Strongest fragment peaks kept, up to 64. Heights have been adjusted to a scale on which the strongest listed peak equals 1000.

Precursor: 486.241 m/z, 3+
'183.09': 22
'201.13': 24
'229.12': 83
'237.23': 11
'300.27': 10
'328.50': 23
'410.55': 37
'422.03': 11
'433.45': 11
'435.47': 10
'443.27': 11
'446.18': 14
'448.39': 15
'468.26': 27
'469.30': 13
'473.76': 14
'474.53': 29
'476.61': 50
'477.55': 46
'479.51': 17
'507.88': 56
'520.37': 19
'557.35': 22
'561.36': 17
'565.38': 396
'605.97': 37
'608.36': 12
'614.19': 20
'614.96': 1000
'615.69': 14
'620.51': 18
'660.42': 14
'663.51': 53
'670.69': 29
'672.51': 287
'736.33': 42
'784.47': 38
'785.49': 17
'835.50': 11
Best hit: IDVNGDN[+0.9840]AHPLYK (possible) or IDVN[+0.9840]GDNAHPLYK (unlikely)
Localization is not certain.
Peak assignments under the best match: 201.13 = a2 | 229.12 = b2 | 410.55 = y11+++ | 565.38 = y10++ | 605.97 = y11-H2O++ | 614.96 = y11++ | 663.51 = y12-H2O++ | 672.51 = y12++

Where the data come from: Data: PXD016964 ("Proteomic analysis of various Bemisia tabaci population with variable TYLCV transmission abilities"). Sampled organism(s): Bemisia tabaci. The protease used was trypsin. Spectrometer: LTQ Orbitrap Velos. Fragments were measured at unit resolution, so match them within 0.5 m/z.